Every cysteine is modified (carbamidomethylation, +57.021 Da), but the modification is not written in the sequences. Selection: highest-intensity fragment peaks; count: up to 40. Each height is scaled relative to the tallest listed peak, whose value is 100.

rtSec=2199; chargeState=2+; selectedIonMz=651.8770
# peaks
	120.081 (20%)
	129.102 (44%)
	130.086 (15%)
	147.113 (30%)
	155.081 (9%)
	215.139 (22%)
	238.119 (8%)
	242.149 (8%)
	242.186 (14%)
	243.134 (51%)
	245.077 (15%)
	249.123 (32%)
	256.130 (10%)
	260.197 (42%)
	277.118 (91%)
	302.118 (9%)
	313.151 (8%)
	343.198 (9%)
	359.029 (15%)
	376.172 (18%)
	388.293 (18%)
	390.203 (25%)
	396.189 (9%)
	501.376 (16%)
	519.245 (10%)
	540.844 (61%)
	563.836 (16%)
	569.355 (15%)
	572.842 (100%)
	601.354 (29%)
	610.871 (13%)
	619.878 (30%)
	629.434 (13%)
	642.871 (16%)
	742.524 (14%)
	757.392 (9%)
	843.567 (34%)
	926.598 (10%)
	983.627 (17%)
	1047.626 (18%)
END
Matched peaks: y1 = 147.11, y2 = 260.20, y3 = 388.29, y4 = 501.38, y5 = 629.43, y6 = 742.52, y7 = 843.57, y9 = 1047.63, y10^2 = 572.84, y11^2 = 601.35, b3 = 256.13, b4 = 313.15, y1-H2O = 129.10, y1-NH3 = 130.09, y2-H2O = 242.19, y9-CH4SO = 983.63, y10-CH4SO^2 = 540.84, y10-H2O^2 = 563.84, y11-CH4SO^2 = 569.36, b3-H2O = 238.12, b5-CH4SO = 396.19, p-CH4SO^2 = 619.88, p-H2O^2 = 642.87, internal GP = 155.08, internal TL = 215.14, internal LQ = 242.15, internal PGM[+15.9949] = 302.12, internal TLQ = 343.20
Proposed sequence: TGPGM[+15.9949]TLQLKLK
Certainty: 0.99
Close rivals: none close
From protein: Surfactant-associated protein 2 (SFTA2, Q6UW10); Location: 20-31; Organism: Homo sapiens; Measured neutral mass: 1301.739 Da

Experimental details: Organism of origin: Homo sapiens. Dissociation method: HCD.